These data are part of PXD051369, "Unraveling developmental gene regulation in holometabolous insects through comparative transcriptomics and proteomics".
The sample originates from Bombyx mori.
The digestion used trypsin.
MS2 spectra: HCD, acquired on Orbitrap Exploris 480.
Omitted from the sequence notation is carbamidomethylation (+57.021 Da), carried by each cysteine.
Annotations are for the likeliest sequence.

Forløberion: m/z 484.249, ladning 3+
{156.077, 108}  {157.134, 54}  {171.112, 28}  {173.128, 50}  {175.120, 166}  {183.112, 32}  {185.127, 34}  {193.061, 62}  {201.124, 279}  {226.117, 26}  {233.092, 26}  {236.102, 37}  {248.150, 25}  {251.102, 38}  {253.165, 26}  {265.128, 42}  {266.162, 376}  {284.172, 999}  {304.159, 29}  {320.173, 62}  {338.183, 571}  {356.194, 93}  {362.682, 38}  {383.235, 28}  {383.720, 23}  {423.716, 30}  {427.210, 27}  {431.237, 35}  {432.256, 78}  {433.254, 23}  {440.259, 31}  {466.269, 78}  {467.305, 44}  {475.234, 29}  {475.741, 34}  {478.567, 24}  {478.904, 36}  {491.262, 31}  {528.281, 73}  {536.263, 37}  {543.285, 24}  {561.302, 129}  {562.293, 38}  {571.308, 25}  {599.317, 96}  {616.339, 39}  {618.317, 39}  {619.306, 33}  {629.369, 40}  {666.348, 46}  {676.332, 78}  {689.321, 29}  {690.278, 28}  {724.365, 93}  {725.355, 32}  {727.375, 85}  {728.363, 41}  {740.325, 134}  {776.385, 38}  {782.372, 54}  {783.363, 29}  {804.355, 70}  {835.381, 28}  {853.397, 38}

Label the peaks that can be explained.
175.120 y1; 304.159 y2; 432.256 y3; 561.302 y4; 724.365 y5; 362.682 y5++; 528.281 b4; 599.317 b5; 727.375 b6; 543.285 y4-H2O; 253.165 b2-NH3

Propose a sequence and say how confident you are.
LREEAQYEKER
P(correct): 99%
Competing matches: none

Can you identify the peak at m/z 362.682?
m/z 362.682 = y5++; the last 5 residues (YEKER), charge 2+.

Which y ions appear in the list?
y1, y2, y3, y4 and y5.

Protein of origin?
RNA polymerase II-associated protein 3 (693089, A0A8R2R2J7), residues 113 to 123.

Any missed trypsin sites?
2 missed: after R2 and K9.